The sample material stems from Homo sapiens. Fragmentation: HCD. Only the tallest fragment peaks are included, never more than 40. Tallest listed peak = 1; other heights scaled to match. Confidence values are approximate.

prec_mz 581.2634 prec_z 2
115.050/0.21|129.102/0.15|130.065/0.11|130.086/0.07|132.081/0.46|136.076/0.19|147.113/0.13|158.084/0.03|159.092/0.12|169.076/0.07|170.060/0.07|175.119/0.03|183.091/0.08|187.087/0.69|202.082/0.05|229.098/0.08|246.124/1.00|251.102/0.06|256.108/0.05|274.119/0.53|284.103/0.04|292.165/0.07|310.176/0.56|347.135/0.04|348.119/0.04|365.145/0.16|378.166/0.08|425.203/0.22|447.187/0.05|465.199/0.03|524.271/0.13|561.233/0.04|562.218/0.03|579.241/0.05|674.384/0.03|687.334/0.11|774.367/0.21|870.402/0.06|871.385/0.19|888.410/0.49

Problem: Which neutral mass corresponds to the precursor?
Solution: The value is 1160.512 Da, the product of (m/z − 1.00728) and 2.

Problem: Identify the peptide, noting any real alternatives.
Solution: SWNSYVDYK - very high, 99%

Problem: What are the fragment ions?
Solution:
246.124  a2+
310.176  y2+
274.119  b2+
888.410  y7+
425.203  y3+
774.367  y6+
871.385  y7-NH3+
136.076  immonium Y
365.145  NSY internal
129.102  y1-H2O+
147.113  y1+
524.271  y4+
159.092  immonium W
687.334  y5+
378.166  YVD internal
130.086  y1-NH3+
292.165  y2-H2O+
251.102  SY internal
870.402  y7-H2O+
202.082  NS internal
256.108  b2-H2O+
347.135  NSY-H2O internal
465.199  SYVD internal

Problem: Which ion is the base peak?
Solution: The peak at m/z 246.124 belongs to a2+, i.e. the first 2 residues (SW), charge 1+, minus CO.

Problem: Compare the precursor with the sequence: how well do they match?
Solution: The error is -1.4 ppm, given a calculated m/z of 581.2642.

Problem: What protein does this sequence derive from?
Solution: Sorting nexin-11 (SNX11, Q9Y5W9), residues 31 to 39.

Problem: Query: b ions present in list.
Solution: b2.